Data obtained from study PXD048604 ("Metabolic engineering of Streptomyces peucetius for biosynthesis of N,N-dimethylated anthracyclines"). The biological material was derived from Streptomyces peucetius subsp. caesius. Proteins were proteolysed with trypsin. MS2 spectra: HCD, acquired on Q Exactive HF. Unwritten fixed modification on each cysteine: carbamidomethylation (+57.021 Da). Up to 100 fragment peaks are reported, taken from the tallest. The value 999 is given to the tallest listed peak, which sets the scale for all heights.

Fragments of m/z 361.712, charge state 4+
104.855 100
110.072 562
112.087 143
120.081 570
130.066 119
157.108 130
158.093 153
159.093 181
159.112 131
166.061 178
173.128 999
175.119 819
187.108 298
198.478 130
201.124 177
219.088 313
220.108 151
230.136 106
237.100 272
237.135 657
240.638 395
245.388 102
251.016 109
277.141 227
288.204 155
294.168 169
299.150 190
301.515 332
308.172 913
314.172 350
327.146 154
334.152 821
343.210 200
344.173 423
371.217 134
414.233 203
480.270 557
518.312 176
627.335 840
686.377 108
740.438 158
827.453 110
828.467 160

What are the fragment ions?
187.108  y(2) +PA
343.210  y(3) +R
480.270  y(4) +H
240.638  y(4)^2
627.335  y(5) +F
314.172  y(5)^2
827.453  y(7) +SL
414.233  y(7)^2
237.135  b(2) +VH
308.172  b(3) +A
518.312  b(5) +PL
173.128  internal SL-CO
201.124  internal SL
294.168  internal HR
110.072  Imm-H
112.087  Imm-R-NH3
120.081  Imm-F

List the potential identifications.
VHAPLVSLFHRPA - 0.99

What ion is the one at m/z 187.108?
The peak at m/z 187.108 comes from y(2), that is, the last 2 residues (PA), charge 1+.